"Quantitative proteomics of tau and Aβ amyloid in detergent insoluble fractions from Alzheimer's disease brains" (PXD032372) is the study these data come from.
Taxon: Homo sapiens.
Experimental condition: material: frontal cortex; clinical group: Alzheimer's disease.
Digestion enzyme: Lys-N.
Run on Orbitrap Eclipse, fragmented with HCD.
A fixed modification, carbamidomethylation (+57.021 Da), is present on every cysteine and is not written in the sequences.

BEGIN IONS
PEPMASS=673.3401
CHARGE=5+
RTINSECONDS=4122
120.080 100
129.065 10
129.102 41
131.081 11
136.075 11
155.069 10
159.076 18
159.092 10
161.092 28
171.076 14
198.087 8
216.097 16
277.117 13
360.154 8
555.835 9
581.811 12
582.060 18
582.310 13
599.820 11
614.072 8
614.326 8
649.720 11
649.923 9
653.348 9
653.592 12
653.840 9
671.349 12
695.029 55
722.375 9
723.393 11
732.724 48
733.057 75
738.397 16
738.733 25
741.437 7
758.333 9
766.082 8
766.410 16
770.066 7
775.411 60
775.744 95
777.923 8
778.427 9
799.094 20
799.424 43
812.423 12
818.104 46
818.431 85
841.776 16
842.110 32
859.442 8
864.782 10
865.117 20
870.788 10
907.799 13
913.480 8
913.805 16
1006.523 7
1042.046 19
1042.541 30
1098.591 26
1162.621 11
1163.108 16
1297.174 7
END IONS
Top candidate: KVLERDQKLSELDDRADALQAGASQFETSAA
Certainty: fairly confident, 90%
Other candidates: n/a
Mods: none
Monoisotopic mass: 3361.6750 Da
Error: -3.2 ppm
Share of listed intensity explained: 66%
Stretches of unproven order: K1-D6, Q7-L9, S10-D13, D14-R15, A16-D17, Q25-S29
Marked peaks: F immonium (120.080) | b(20)^3+ isotope (775.744) | b(22)^3+ isotope (818.431) | b(19)^3+ isotope (733.057) | b(20)^3+ (775.411) | b(18)^3+ (695.029) | b(19)^3+ (732.724) | b(22)^3+ (818.104) | b(21)^3+ isotope (799.424) | b(23)^3+ isotope (842.110) | b(18)^2+ isotope (1042.541) | y(2) (161.092) | b(19)^2+ (1098.591) | b(21)^3+ (799.094) | b(18)^2+ (1042.046) | int(GAS) (216.097) | b(23)^3+ (841.776) | b(17)^3+ (671.349) | b(20)^2+ (1162.621) | b(24)^3+ (870.788) | b(9)^2+ (555.835) | b(13)^2+ isotope (778.427) | b(13)^2+ (777.923) | int(GAS-H2O) (198.087) | b(15)^2+ (913.480) | b(24)-NH3^2+ (1297.174) | b(17)^2+ (1006.523) | b(6) (741.437)